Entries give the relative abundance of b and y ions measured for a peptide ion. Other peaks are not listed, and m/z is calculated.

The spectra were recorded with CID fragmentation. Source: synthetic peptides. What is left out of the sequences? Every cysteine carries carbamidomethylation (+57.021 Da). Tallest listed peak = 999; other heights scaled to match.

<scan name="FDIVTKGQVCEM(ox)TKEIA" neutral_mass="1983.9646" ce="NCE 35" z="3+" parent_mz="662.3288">
<mass_to_charge>891.924 948.466 805.400 861.942 755.866 641.294 827.402 263.103 376.187 705.342 761.419 919.455 639.313 475.255 499.220 548.754 561.324 576.303 704.398 708.360 712.831 763.355 837.402 997.433 574.792 612.784 889.478 988.546</mass_to_charge>
<h>999 440 280 280 190 50 50 40 40 40 40 40 30 20 20 20 20 20 20 20 20 20 20 20 10 10 10 10</h>
<label>"b15²⁺" "b16²⁺" "y14²⁺" "y15²⁺" "y13²⁺" "y11²⁺" "b14²⁺" "b2" "b3" "y12²⁺" "b7" "y16²⁺" "b11²⁺" "b4" "y8²⁺" "y9²⁺" "y5" "b5" "b6" "y6" "b12²⁺" "b13²⁺" "y7" "y8" "b10²⁺" "y10²⁺" "b8" "b9"</label>
</scan>

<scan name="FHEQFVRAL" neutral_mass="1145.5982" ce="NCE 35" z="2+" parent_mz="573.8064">
<mass_to_charge>862.478 285.135 472.741 508.259 500.272 733.436 414.177 605.377 359.240 458.309 542.236 689.304 788.373 944.474 367.221 203.139 431.743 345.156 229.658</mass_to_charge>
<h>999 599 599 500 460 380 220 200 180 160 150 140 130 80 40 30 30 20 10</h>
<label>"y7" "b2" "b7²⁺" "b8²⁺" "y8²⁺" "y6" "b3" "y5" "y3" "y4" "b4" "b5" "b6" "b7" "y6²⁺" "y2" "y7²⁺" "b5²⁺" "y4²⁺"</label>
</scan>

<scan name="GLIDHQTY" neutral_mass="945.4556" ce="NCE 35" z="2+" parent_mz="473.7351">
<mass_to_charge>765.389 182.081 388.682 776.357 663.273 399.224 664.341 171.113 284.197 383.198 283.129 411.187 445.224 536.283 548.246</mass_to_charge>
<h>999 500 456 434 348 217 174 152 130 109 87 43 43 43 43</h>
<label>"b7" "y1" "y6²⁺" "y6" "y5" "b4" "b6" "b2" "b3" "b7²⁺" "y2" "y3" "y7²⁺" "b5" "y4"</label>
</scan>